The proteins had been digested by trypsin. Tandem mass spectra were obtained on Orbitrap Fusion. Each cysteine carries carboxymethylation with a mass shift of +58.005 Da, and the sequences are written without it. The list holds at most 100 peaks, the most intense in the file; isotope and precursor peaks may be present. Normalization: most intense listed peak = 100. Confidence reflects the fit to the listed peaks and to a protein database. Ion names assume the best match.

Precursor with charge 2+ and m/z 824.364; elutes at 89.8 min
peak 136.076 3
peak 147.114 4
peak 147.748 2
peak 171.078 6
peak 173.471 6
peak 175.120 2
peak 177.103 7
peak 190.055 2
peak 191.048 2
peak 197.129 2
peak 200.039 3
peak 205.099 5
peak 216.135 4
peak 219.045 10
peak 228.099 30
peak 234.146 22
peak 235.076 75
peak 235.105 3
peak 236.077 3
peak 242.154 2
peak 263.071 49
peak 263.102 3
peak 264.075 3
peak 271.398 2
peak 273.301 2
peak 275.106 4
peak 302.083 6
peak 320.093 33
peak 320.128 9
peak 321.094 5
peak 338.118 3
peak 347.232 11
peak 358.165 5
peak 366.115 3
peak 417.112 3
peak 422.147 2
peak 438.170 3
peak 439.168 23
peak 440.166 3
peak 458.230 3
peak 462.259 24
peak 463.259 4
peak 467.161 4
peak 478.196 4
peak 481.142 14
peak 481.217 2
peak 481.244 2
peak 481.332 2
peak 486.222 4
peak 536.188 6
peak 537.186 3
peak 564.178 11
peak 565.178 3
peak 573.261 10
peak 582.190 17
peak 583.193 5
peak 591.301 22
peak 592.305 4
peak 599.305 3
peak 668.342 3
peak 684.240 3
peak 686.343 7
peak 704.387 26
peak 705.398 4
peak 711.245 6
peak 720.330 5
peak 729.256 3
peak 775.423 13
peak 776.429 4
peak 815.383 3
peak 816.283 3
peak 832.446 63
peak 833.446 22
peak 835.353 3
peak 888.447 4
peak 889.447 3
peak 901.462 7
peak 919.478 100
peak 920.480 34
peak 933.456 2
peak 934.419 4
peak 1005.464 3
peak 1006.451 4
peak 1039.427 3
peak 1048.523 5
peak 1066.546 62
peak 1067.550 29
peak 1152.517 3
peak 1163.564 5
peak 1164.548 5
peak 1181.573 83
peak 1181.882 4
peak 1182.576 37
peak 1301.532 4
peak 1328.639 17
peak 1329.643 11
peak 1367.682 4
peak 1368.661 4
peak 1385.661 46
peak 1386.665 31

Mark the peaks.
147.114 -> y1 +K, 234.146 -> y2 +S, 347.232 -> y3 +I, 462.259 -> y4 +D, 591.301 -> y5 +E, 704.387 -> y6 +L, 775.423 -> y7 +A, 832.446 -> y8 +G, 919.478 -> y9 +S, 1066.546 -> y10 +F, 1181.573 -> y11 +D, 1328.639 -> y12 +F, 1385.661 -> y13 +G, 263.071 -> b2 +TC, 320.093 -> b3 +G, 467.161 -> b4 +F, 582.190 -> b5 +D, 729.256 -> b6 +F, 216.135 -> y2-H2O, 901.462 -> y9-H2O, 1163.564 -> y11-H2O, 1164.548 -> y11-NH3, 302.083 -> b3-H2O, 564.178 -> b5-H2O, 711.245 -> b6-H2O, 1039.427 -> b10-H2O, 235.076 -> a2, 439.168 -> a4, 177.103 -> int(GF-CO), 191.048 -> int(CG-CO), 205.099 -> int(GF), 219.045 -> int(CG), 242.154 -> int(GAL), 263.102 -> int(FD), 320.128 -> int(GFD), 358.165 -> int(LED), 366.115 -> int(CGF), 481.142 -> int(CGFD), 236.077 -> a2 isotope, 264.075 -> b2 isotope, 321.094 -> b3 isotope, 463.259 -> y4 isotope, 565.178 -> b5-H2O isotope, 583.193 -> b5 isotope, 592.305 -> y5 isotope, 776.429 -> y7 isotope, 833.446 -> y8 isotope, 920.480 -> y9 isotope, 1067.550 -> y10 isotope, 1182.576 -> y11 isotope, 1329.643 -> y12 isotope, 1386.665 -> y13 isotope

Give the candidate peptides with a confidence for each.
TCGFDFSGALEDISK
How sure: 0.99

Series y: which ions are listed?
y1, y2, y3, y4, y5, y6, y7, y8, y9, y10, y11, y12 and y13.

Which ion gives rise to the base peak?
At m/z 919.478: y9, corresponding to the last 9 residues (SGALEDISK), charge 1+.

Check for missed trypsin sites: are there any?
Count: 0.